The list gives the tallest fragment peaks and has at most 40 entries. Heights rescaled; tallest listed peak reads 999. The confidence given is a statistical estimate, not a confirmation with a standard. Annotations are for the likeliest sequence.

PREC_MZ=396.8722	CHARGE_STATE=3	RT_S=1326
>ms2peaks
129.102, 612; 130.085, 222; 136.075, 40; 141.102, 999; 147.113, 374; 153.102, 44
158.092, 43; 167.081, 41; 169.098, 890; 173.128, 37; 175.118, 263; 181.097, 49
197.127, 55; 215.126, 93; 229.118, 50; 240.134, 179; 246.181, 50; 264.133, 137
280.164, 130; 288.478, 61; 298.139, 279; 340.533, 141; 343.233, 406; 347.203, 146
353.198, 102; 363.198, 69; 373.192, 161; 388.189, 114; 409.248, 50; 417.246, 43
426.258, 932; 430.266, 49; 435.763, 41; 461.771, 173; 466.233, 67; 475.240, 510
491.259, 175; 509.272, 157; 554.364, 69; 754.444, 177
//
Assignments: 141.102 is a2 | 169.098 is b2 | 129.102 is y1-H2O | 475.240 is y8^2 | 343.233 is y3 | 147.113 is y1 | 298.139 is internal PAE | 130.085 is y1-NH3 | 240.134 is b3 | 754.444 is y7-H3PO4 | 461.771 is y9-H3PO4^2 | 373.192 is y10^3 | 554.364 is y5-H3PO4 | 466.233 is y8-H2O^2 | 197.127 is internal PV | 246.181 is y2
Proposed sequence: APAPAEKT[Phospho]PVK [0.99]
Matched intensity: 63% | Bonds covered: 6 of 10 | From protein: Histone H1.4 (H1-4, P10412) | Taxon: Homo sapiens | Precursor neutral mass: 1187.595 Da | Order taken from the database: P4-T8

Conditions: Derived from Homo sapiens. The sample: material: cancer cell line. Protein digestion was performed with trypsin. The spectra were recorded on Q Exactive Plus.